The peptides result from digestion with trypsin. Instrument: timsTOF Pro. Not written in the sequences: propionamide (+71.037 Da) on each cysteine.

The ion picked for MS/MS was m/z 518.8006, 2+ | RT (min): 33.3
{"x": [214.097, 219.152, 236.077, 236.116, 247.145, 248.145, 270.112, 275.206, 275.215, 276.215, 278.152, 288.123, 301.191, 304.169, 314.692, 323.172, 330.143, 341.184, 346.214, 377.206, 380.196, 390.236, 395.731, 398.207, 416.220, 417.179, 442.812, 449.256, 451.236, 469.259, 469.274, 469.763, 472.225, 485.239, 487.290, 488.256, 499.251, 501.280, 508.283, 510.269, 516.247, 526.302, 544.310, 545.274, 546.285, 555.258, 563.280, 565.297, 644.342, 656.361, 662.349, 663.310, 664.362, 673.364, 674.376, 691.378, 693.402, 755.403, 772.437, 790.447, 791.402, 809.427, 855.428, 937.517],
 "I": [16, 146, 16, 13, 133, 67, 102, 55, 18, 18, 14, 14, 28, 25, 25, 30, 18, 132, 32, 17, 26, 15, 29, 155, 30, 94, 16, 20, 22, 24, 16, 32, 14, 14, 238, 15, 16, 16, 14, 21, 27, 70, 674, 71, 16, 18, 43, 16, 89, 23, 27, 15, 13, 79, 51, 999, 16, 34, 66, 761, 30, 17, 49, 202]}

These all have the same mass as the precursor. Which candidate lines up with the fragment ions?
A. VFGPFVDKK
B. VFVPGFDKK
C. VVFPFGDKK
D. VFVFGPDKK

D, peptide VFVFGPDKK.

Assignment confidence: 99%
Assigned peaks:
a2: 219.15
b2: 247.15
int GPD: 270.11
y2: 275.21
int VFG: 304.17
int PDK: 341.18
b3: 346.21
y3: 390.24
y7++: 395.73
int GPDK: 398.21
int FGPD: 417.18
int FVFG: 451.24
y8++: 469.26
y4-H2O: 469.27
y4: 487.29
y5-H2O: 526.30
y5: 544.31
y6-H2O: 673.36
y6: 691.38
y7-H2O: 772.44
y7: 790.45
y8: 937.52